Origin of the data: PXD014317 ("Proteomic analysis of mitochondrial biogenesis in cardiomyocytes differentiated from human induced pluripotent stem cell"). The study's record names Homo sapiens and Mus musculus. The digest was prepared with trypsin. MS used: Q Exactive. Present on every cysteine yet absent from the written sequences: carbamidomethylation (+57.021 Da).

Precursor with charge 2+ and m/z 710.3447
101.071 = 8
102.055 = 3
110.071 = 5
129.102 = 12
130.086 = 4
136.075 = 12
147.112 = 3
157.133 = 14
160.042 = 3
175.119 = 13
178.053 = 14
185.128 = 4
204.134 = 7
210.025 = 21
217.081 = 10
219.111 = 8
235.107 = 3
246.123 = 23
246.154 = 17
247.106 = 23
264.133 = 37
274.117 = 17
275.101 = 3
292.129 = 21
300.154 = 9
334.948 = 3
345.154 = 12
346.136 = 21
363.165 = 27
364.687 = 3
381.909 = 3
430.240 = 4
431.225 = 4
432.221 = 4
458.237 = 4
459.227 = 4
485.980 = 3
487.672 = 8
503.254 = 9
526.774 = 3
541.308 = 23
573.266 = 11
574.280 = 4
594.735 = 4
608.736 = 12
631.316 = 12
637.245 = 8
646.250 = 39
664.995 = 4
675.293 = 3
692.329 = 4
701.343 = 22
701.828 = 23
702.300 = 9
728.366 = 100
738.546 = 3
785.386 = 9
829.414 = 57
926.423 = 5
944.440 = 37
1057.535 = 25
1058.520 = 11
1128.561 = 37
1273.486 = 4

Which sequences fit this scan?
1) QYALDTPGAAGEAR 0.99

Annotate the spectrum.
y8 728.37, y9 829.41, y12 1128.56, a2 264.13, y10 944.44, b3 363.17, y11 1057.54, parent-NH3^2+ 701.83, parent-H2O^2+ 701.34, b2 292.13, b3-NH3 346.14, y2 246.15, b2-H2O 274.12, int AL-CO 157.13, y1 175.12, imm(Y) 136.08, b3-H2O 345.15, y7 631.32, b5-H2O 573.27, int DT 217.08, int ALD 300.15, y5 503.25, a1 101.07, y10-H2O 926.42, b4-H2O 458.24, int AL 185.13, b4-NH3 459.23, y4 432.22, b6 692.33, b6-NH3 675.29, imm(E) 102.06, y8^2+ 364.69, b2-NH3 275.10, int YA 235.11

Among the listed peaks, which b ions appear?
b2, b3 and b6.

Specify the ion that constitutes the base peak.
m/z 728.366 is labelled y8, which refers to the last 8 residues (PGAAGEAR), charge 1+.

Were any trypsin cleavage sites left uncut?
The peptide contains none.

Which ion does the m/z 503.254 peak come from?
The m/z 503.254 peak is y5, meaning the last 5 residues (AGEAR), charge 1+.